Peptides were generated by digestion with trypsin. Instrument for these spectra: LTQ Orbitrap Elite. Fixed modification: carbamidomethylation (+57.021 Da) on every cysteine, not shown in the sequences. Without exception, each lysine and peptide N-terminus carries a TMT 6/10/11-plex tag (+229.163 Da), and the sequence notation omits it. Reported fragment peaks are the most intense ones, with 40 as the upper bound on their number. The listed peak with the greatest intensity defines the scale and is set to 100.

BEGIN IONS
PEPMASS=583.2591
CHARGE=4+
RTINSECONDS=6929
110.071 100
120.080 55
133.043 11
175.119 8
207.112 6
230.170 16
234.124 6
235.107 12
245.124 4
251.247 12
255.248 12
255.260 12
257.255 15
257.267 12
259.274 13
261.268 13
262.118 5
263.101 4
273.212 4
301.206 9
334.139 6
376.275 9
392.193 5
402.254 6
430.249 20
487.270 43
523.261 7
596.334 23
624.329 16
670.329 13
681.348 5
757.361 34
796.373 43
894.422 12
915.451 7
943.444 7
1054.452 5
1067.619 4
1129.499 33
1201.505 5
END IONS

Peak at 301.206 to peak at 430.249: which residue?
Gap: 129.043 | Match: glutamate (E) | Residue mass: 129.043

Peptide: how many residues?
18 residues in total.

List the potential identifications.
AEGHGDFADFCHSFNFSR [secure, 99%]

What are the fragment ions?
[(110.071, "imm(H)"), (120.080, "imm(F)"), (133.043, "imm(C(cam))"), (175.119, "y1"), (207.112, "SF-CO internal"), (230.170, "intact tag"), (234.124, "FN-CO internal"), (235.107, "SF internal"), (245.124, "y2-NH3"), (262.118, "FN internal"), (263.101, "DF internal"), (273.212, "a1"), (301.206, "b1"), (334.139, "DFA internal"), (392.193, "y3-NH3"), (402.254, "a2"), (430.249, "b2"), (487.270, "b3"), (523.261, "y4"), (596.334, "a4"), (624.329, "b4"), (670.329, "y5"), (681.348, "b5"), (757.361, "y6"), (796.373, "b6"), (894.422, "y7"), (915.451, "a7"), (943.444, "b7"), (1054.452, "y8"), (1129.499, "b9")]

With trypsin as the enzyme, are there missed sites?
Zero missed sites.

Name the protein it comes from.
C2 domain-containing protein (MGAL_10B067015, A0A8B6FZ76), residues 871 to 888; it is shared, with other genes numbering 1.

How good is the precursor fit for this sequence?
Since the calculated m/z is 583.2616, the error works out to -4.3 ppm.

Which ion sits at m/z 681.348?
Ion b5 is the peak at m/z 681.348: the first 5 residues (AEGHG), charge 1+.